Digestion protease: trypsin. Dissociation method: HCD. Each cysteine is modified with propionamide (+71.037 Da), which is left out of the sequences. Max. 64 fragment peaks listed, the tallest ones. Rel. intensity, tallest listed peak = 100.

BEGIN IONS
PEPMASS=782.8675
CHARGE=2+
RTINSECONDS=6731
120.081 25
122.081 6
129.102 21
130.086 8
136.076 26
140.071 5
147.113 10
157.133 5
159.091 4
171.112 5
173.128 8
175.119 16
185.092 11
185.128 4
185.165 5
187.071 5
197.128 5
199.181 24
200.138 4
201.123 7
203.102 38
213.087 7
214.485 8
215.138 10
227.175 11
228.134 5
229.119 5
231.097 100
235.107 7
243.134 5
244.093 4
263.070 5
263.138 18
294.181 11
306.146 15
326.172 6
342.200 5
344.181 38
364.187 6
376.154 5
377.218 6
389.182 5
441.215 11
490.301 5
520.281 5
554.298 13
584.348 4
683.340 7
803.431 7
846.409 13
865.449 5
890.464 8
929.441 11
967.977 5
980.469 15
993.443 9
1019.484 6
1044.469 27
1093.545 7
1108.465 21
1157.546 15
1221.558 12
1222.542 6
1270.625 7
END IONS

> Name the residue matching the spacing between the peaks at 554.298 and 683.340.
Measured gap 129.042 versus residue mass 129.043: a match to glutamate (E).

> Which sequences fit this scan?
1. TELLDM[Oxidation]YELM[Oxidation]FK, 0.99

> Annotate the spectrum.
120.081: F immonium
129.102: y1-H2O
130.086: y1-NH3
136.076: Y immonium
147.113: y1
199.181: int LL-CO
201.123: int LD-CO
203.102: a2
213.087: b2-H2O
215.138: int EL-CO
227.175: int LL
229.119: int LD
231.097: b2
243.134: int EL
263.070: int DM[Oxidation]
294.181: y2
326.172: b3-H2O
342.200: int LLD
344.181: b3
376.154: int LDM[Oxidation]
377.218: y3-CH4SO
441.215: y3
490.301: y4-CH4SO
554.298: y4
683.340: y5
846.409: y6
929.441: y7-CH4SO
993.443: y7
1044.469: y8-CH4SO
1108.465: y8
1157.546: y9-CH4SO
1221.558: y9